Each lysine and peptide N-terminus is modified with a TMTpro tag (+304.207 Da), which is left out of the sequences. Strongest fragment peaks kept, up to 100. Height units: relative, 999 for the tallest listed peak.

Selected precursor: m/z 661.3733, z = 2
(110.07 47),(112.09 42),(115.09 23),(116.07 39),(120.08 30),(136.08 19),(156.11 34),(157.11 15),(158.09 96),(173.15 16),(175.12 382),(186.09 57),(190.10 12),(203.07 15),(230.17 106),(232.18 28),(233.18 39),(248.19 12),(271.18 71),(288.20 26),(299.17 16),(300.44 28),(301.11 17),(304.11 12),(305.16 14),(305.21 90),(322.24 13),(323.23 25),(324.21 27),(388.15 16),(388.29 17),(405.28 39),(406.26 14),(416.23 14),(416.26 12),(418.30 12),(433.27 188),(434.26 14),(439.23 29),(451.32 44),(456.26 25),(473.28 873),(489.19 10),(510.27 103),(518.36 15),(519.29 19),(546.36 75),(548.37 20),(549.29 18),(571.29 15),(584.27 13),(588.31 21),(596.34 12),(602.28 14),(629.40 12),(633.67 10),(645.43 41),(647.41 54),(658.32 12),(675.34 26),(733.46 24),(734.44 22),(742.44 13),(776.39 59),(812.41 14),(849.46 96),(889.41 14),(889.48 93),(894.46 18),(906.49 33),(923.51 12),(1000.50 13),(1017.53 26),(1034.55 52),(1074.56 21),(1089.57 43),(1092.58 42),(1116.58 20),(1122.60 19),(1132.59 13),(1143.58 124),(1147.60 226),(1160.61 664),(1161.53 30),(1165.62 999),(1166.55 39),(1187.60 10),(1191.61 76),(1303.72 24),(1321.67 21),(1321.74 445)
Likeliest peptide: QLTSDGQLR (99%)
Mods: only the fixed ones | Molecular formula: C49[13C]7H97N15[15N]2O19 | Calculated monoisotopic mass: 1320.7322 Da | Mass error: -0.1 ppm | Bonds covered: 8 of 8 | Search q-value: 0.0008 | Organism: Homo sapiens | Order taken from the database: none
Fragment matches: {"175.12": "y1", "288.20": "y2", "416.26": "y3", "473.28": "y4", "588.31": "y5", "675.34": "y6", "776.39": "y7", "889.48": "y8", "433.27": "b1", "546.36": "b2", "647.41": "b3", "734.44": "b4", "849.46": "b5", "906.49": "b6", "1034.55": "b7", "157.11": "y1-H2O", "158.09": "y1-NH3", "271.18": "y2-NH3", "456.26": "y4-NH3", "571.29": "y5-NH3", "658.32": "y6-NH3", "629.40": "b3-H2O", "405.28": "a1", "518.36": "a2", "1321.74": "precursor", "299.17": "internal GQL", "301.11": "internal DGQ", "304.11": "internal TSD", "388.15": "internal SDGQ", "112.09": "Imm-R-NH3", "305.21": "tag ion"}

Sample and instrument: Taxon: Homo sapiens. Enzyme used for proteolysis: trypsin. Spectrometer: Q Exactive HF-X. These are deconvoluted peaks, so an ion of higher charge, the precursor included, can appear at its 1+ m/z.